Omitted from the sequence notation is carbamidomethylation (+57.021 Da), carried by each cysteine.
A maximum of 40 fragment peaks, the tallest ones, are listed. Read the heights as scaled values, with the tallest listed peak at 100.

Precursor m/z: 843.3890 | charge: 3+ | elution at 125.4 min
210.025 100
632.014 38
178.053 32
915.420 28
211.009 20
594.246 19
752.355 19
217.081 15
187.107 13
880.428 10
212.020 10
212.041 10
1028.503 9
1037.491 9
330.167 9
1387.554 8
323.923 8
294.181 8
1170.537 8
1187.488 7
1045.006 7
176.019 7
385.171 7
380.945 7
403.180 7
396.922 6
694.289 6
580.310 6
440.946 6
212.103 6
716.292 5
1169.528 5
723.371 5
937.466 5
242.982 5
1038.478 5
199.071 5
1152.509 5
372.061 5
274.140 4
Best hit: AEPNMKVEDEEDLLYGDAGSAFK, probable
Modifications: none; Mass error: +1.1 ppm; Bond coverage: 6 of 22; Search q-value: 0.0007; Protein: Cleavage and polyadenylation specificity factor subunit 1 (Cpsf160, Q9V726); Position in protein: 740-762; Measured neutral mass: 2527.145 Da
Peak labels: 915.420 [y9], 752.355 [y8], 1028.503 [y10], 1387.554 [b12], 294.181 [y2], 694.289 [b12 2+], 580.310 [y6]

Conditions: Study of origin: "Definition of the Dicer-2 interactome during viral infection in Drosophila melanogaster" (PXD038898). The sample was taken from Drosophila melanogaster. Sample details: material: whole adult flies; extract: anti-GFP immunoprecipitate. Protease for the digest: trypsin. Source instrument: Q Exactive.